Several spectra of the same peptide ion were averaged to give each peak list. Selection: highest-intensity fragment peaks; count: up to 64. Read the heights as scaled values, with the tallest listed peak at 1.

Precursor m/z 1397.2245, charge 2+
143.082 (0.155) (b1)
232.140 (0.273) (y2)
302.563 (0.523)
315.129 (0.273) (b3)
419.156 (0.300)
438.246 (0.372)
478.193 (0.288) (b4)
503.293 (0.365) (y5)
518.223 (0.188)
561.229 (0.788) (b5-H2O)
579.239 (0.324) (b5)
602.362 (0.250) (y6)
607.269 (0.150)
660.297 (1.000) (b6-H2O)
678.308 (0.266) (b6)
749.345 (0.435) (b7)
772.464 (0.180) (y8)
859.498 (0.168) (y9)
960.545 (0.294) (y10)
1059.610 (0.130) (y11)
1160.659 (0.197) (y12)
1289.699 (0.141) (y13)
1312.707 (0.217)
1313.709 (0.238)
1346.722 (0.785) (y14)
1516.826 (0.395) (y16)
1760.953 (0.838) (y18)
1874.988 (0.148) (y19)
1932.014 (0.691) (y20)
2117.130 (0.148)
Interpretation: [+43.0058]-VGDYTVAIGNPFGLGETVTSGIVSALGR (confident, 99%)
Mods: carbamylation on the N-terminus
Molecular formula: C123H197N33O41
Backbone bonds with an ion: 20 of 27

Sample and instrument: The analysed material came from Escherichia coli. Peptide fragmentation: HCD.